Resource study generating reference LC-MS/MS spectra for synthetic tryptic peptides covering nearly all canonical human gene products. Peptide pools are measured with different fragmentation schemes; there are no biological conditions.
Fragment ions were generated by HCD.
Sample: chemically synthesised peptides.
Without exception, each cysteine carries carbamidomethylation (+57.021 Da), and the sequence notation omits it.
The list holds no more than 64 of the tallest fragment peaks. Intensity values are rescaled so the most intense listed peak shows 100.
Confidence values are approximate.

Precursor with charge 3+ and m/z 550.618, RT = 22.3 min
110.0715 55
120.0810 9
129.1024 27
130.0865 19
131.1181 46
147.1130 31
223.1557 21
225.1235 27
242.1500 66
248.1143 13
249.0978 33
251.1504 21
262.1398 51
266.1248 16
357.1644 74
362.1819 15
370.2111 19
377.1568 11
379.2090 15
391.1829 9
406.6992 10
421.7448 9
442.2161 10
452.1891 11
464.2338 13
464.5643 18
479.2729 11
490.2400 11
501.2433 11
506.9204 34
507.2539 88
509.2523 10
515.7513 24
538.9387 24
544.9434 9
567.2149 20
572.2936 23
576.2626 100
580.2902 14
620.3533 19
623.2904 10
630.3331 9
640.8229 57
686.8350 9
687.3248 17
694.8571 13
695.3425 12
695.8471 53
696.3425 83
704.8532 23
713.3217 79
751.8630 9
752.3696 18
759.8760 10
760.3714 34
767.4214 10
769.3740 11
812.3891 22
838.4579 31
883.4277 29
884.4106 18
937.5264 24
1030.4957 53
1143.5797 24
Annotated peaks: {"147.1130": "y(1) +K", "262.1398": "y(2) +D", "391.1829": "y(3) +E", "576.2626": "y(5) +GQ", "713.3217": "y(6) +H", "357.1644": "y(6)++", "812.3891": "y(7) +V", "406.6992": "y(7)++", "883.4277": "y(8) +A", "442.2161": "y(8)++", "1030.4957": "y(9) +F", "515.7513": "y(9)++", "1143.5797": "y(10) +I", "572.2936": "y(10)++", "640.8229": "y(11)++ +H", "704.8532": "y(12)++ +Q", "242.1500": "b(2) +LQ", "370.2111": "b(3) +Q", "620.3533": "b(5) +HI", "767.4214": "b(6) +F", "838.4579": "b(7) +A", "937.5264": "b(8) +V", "630.3331": "b(11)++ +HGQ", "694.8571": "b(12)++ +E", "752.3696": "b(13)++ +D", "129.1024": "y(1)-H2O", "130.0865": "y(1)-NH3", "695.8471": "y(12)-H2O++", "696.3425": "y(12)-NH3++", "759.8760": "y(13)-H2O++", "760.3714": "y(13)-NH3++", "225.1235": "b(2)-NH3", "490.2400": "b(4)-NH3", "544.9434": "p-NH3+++", "223.1557": "internal HI-CO", "251.1504": "internal HI", "266.1248": "internal QH", "379.2090": "internal QHI", "452.1891": "internal HGQE", "110.0715": "immonium H", "120.0810": "immonium F"}
Peptide: LQQHIFAVHGQEDK
Conf.: 0.99
Elemental formula: C73H112N22O22
Matched intensity: 73%
Backbone bonds with an ion: 11 of 13
Observed mass: 1648.832 Da